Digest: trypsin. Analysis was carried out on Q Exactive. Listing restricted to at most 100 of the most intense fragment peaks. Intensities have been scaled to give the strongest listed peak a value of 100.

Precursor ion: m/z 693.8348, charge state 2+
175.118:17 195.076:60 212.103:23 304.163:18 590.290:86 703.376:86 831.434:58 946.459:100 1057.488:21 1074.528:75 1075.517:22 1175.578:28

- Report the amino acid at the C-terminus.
  R, arginine.

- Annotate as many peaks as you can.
  175.118 is y_1 +R, 304.163 is y_2 +E, 590.290 is y_5 +SQA, 703.376 is y_6 +L, 831.434 is y_7 +Q, 946.459 is y_8 +D, 1074.528 is y_9 +Q, 1175.578 is y_10 +T, 212.103 is b_2 +NP, 1057.488 is y_9-NH3, 195.076 is b_2-NH3

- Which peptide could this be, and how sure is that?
  NPTQDQLSQAER
How sure: confident
Alternatives: none

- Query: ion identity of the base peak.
  m/z: 946.459 | Ion: y_8 | Description: the last 8 residues (DQLSQAER), charge 1+

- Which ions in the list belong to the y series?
  y1, y2, y5, y6, y7, y8, y9 and y10.

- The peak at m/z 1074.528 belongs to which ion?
  m/z 1074.528 is identified as y_9, representing the last 9 residues (QDQLSQAER), charge 1+.

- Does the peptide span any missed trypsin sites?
  Zero.